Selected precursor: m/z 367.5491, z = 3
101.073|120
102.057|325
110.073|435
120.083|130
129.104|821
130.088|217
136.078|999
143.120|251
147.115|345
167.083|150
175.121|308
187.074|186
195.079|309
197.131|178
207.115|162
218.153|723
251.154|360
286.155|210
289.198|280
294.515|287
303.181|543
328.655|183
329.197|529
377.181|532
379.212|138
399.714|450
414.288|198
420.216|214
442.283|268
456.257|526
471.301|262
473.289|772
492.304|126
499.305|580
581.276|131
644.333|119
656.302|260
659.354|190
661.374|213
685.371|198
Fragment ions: y1 +R 175.121, y2 +Q 303.181, y4 +GI 473.289, y6 +GE 659.354, b3 +RAT 329.197, b4 +L 442.283, b5 +G 499.305, b7 +EG 685.371, y2-NH3 286.155, y4-NH3 456.257, a4 414.288, imm Q 101.073, imm E 102.057
Leading candidate: RATLGEGIQR
ID confidence: 99%
Modifications: none
Chemical formula: C45H81N17O15
Theoretical neutral mass: 1099.6098 Da
Precursor error: +14.2 ppm
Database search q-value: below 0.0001
Measured neutral mass: 1099.625 Da

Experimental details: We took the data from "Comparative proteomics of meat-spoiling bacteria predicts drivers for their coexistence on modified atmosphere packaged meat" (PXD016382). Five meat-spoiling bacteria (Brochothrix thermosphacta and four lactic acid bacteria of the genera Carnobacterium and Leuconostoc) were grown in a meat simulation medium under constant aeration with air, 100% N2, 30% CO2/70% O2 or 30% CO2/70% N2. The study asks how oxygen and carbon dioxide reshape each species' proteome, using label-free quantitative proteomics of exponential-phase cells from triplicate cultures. Sample conditions: material: bacterial cells; medium: meat simulation medium; time: exponential growth phase. Protease: trypsin. The instrument in this experiment was Q Exactive HF-X; ions were fragmented by HCD.